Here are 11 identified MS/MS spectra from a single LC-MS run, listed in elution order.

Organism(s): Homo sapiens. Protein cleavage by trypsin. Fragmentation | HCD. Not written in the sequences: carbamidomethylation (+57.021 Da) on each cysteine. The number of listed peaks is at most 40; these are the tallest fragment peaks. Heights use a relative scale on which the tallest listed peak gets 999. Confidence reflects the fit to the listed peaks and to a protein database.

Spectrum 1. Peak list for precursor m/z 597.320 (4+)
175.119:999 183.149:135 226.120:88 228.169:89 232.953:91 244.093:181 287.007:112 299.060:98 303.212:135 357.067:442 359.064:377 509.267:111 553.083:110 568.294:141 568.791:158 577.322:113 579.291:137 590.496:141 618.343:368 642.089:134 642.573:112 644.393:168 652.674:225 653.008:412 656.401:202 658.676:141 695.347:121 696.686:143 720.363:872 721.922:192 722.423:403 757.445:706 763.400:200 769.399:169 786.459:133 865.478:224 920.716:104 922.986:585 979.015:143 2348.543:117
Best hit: VKADQDSEAMKRLQAAGNAVKR
Chance of being right: 99%
Theoretical neutral mass: 2385.2547 Da
Fragment ions:
  175.12 y1
  228.17 b2
  244.09 int DQ
  303.21 y2
  577.32 y16^3
  644.39 y6
  656.40 y12^2
  695.35 b20^3
  696.69 y19^3
  720.36 y20^3
  721.92 y13^2
  757.45 y14^2
  786.46 y8
  865.48 y16^2
  922.99 y17^2

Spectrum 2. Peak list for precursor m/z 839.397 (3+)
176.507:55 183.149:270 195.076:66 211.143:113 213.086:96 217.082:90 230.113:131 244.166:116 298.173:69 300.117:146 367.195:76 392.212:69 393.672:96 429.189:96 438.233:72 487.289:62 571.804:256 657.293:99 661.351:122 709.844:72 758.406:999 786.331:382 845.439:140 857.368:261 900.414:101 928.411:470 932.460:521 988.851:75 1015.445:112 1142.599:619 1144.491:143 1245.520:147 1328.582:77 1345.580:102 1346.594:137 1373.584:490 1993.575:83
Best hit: RDGEAQEAASETQPLSSPPTAASSK at M+1
Chance of being right: 90%
Theoretical neutral mass: 2514.1834 Da
Fragment ions:
  183.15 int PL-CO
  211.14 int PL
  217.08 int SE
  230.11 int TQ
  298.17 int PLS
  367.20 int PPTA
  392.21 y4
  393.67 b7^2
  429.19 b8^2
  438.23 int PPTAA
  571.80 y12^2
  657.29 b6
  661.35 y7
  758.41 y8
  786.33 b7
  845.44 y9
  857.37 b8
  900.41 a9
  928.41 b9
  932.46 y10
  1015.45 b10
  1142.60 y12
  1144.49 b11
  1245.52 b12
  1373.58 b13

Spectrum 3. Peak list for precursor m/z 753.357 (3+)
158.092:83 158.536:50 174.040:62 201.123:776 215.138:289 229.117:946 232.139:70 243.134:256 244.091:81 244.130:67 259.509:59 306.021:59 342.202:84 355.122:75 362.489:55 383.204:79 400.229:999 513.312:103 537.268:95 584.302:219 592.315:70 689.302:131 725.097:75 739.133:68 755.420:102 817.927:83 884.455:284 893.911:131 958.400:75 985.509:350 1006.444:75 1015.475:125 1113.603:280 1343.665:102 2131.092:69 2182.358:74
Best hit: VELEENAEDDKTENQIPQR at M+1
Chance of being right: 90%
Theoretical neutral mass: 2256.0506 Da
Fragment ions:
  158.09 y1-NH3
  201.12 a2
  215.14 int EL-CO
  229.12 b2
  243.13 int EL
  244.09 int EN
  244.13 int DK
  342.20 b3
  383.20 y3-NH3
  400.23 y3
  513.31 y4
  755.42 y6
  884.46 y7
  893.91 y15^2
  985.51 y8
  1006.44 y17-NH3^2
  1113.60 y9
  1343.67 y11

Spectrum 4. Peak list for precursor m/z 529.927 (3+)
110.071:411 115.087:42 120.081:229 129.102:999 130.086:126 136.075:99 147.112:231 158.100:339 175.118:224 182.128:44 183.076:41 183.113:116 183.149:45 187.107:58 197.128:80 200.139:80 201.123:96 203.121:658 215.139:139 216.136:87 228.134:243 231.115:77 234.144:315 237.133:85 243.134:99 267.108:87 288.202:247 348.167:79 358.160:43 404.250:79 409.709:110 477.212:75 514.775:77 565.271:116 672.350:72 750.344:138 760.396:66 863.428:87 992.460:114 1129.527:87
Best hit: MVQVHELGCEGISK at M+1
Chance of being right: 90%
Theoretical neutral mass: 1585.7592 Da
Fragment ions:
  110.07 Imm-H
  129.10 y1-H2O
  130.09 y1-NH3
  147.11 y1
  203.12 a2
  216.14 y2-H2O
  231.12 b2
  234.14 y2
  404.25 y4
  565.27 y10^2
  750.34 y7
  863.43 y8
  992.46 y9
  1129.53 y10

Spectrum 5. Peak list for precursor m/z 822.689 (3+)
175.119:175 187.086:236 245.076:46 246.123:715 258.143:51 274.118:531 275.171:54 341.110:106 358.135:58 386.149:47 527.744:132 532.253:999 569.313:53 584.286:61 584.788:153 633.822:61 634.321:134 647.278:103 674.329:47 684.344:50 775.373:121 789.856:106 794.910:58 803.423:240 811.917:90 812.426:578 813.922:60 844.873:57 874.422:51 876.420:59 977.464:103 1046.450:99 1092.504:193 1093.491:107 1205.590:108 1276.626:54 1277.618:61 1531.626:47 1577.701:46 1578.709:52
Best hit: SWEDNQQGDEALDTTKDPCQK at M+1
Chance of being right: 90%
Theoretical neutral mass: 2464.0449 Da
Fragment ions:
  245.08 int ED
  246.12 a2
  258.14 y2-NH3
  274.12 b2
  275.17 y2
  358.14 int DNQ
  386.15 int PCQ
  532.25 y4
  647.28 y5
  775.37 y6
  844.87 y15-NH3^2
  876.42 y7
  977.46 y8
  1092.50 y9
  1205.59 y10
  1276.63 y11
  1577.70 y14
  1578.71 y14 13C

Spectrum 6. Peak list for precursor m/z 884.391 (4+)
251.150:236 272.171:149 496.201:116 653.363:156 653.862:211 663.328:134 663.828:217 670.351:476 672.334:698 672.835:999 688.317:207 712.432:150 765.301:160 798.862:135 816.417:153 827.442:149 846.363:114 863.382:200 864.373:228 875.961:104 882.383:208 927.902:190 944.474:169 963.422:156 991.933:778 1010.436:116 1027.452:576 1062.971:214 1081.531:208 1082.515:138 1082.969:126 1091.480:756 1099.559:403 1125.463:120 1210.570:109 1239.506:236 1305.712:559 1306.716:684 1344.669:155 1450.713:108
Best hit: EGPGPEDTVQDNLGAAGAEEEQEEHQKCQQPR at M+1
Chance of being right: 90%
Theoretical neutral mass: 3532.5397 Da
Fragment ions:
  272.17 y2
  496.20 int PGPED
  688.32 y5
  765.30 b8-H2O
  798.86 y12^2
  816.42 y6
  863.38 y13^2
  864.37 b9-H2O
  882.38 b9
  927.90 y14^2
  944.47 y7
  963.42 y15^2
  991.93 y16^2
  1010.44 b10
  1027.45 y17^2
  1062.97 y18^2
  1081.53 y8
  1082.97 y19-NH3^2
  1091.48 y19^2
  1125.46 b11
  1210.57 y9
  1239.51 b12

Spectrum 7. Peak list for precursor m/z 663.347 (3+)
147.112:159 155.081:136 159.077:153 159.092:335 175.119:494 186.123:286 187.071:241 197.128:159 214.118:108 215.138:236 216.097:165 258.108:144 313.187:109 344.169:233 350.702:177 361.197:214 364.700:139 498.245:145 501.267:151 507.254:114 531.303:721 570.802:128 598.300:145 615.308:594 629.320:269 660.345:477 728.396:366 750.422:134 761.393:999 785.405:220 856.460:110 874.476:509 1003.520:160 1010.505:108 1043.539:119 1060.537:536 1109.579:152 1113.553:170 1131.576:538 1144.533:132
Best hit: TGKVDNIQAGELTEGIWR at M+1
Chance of being right: 90%
Theoretical neutral mass: 1986.0171 Da
Fragment ions:
  159.08 b2
  159.09 Imm-W
  175.12 y1
  186.12 int GK
  187.07 int GE
  197.13 int LT-H2O
  215.14 int LT
  258.11 int AGE
  313.19 int IQA
  344.17 y2-NH3
  361.20 y2
  364.70 b7^2
  501.27 b5
  531.30 y4
  615.31 b6
  660.35 y5
  728.40 b7
  761.39 y6
  874.48 y7
  1003.52 y8
  1060.54 y9
  1113.55 b11
  1131.58 y10

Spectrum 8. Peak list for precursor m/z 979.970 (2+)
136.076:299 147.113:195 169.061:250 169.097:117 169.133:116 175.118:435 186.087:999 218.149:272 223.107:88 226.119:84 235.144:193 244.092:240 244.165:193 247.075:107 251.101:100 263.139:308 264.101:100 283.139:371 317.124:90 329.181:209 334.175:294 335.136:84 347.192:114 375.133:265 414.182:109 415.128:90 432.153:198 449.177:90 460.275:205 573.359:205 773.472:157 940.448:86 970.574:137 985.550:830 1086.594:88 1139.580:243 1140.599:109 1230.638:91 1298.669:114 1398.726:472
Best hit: GQMDQPANMPDSILLEAK at M+1
Chance of being right: 90%
Theoretical neutral mass: 1956.9285 Da
Fragment ions:
  147.11 y1
  169.06 b2-NH3
  169.10 int PA
  186.09 b2
  218.15 y2
  226.12 int QP
  244.09 int DQ
  247.08 int MD
  283.14 int PAN
  317.12 b3
  329.18 y3-H2O
  347.19 y3
  375.13 int QMD
  414.18 int PANM
  415.13 b4-NH3
  432.15 b4
  460.28 y4
  573.36 y5
  773.47 y7
  985.55 y9
  1230.64 y11
  1398.73 y13

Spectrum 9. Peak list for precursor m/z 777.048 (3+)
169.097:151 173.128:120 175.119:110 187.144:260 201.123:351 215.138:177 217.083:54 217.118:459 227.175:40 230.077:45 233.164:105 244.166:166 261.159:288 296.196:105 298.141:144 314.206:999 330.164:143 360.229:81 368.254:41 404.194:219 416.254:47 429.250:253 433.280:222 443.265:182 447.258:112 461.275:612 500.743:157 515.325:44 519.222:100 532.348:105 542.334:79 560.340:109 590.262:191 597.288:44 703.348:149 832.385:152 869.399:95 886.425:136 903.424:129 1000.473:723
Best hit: TLDLSNNQLSEIPAELADCPK at M+1
Chance of being right: 90%
Theoretical neutral mass: 2327.1315 Da
Fragment ions:
  187.14 a2
  215.14 b2
  244.17 y2
  298.14 int PAE
  330.16 b3
  404.19 y3
  500.74 y9^2
  519.22 y4
  590.26 y5
  597.29 int PAELAD
  703.35 y6
  832.39 y7
  869.40 b8-NH3
  886.43 b8
  903.42 y8
  1000.47 y9

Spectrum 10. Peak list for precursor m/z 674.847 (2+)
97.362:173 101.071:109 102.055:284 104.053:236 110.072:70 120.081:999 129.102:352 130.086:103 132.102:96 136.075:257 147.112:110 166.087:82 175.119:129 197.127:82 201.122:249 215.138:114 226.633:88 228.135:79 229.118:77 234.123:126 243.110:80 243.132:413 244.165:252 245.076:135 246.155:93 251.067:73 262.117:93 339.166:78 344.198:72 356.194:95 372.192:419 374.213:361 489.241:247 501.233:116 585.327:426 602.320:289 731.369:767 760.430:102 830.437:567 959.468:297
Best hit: QFLEVELDQAR at M+1
Chance of being right: 90%
Theoretical neutral mass: 1346.6830 Da
Fragment ions:
  101.07 a1
  102.06 Imm-E
  120.08 Imm-F
  175.12 y1
  201.12 int EV-CO
  215.14 int LE-CO
  229.12 int EV
  243.13 int LE
  246.16 y2
  372.19 b3-NH3
  374.21 y3
  489.24 y4
  501.23 b4-NH3
  602.32 y5
  731.37 y6
  830.44 y7
  959.47 y8

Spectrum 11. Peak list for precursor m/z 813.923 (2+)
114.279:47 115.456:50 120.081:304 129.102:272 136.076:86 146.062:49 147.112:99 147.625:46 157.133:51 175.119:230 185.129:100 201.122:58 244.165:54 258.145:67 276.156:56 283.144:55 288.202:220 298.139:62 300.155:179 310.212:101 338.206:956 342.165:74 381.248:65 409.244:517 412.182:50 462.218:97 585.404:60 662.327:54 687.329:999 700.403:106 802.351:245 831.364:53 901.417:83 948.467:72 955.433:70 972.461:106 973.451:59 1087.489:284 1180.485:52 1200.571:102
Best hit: QLLALDAVDPQGEEK at M+1
Chance of being right: 90%
Theoretical neutral mass: 1624.8308 Da
Fragment ions:
  129.10 y1-H2O
  147.11 y1
  157.13 int LA-CO
  185.13 int LA
  258.15 y2-H2O
  276.16 y2
  300.16 int ALD
  338.21 b3-NH3
  409.24 b4-NH3
  412.18 int PQGE
  462.22 y4
  687.33 y6
  802.35 y7
  901.42 y8
  955.43 y9-NH3
  972.46 y9
  1087.49 y10
  1200.57 y11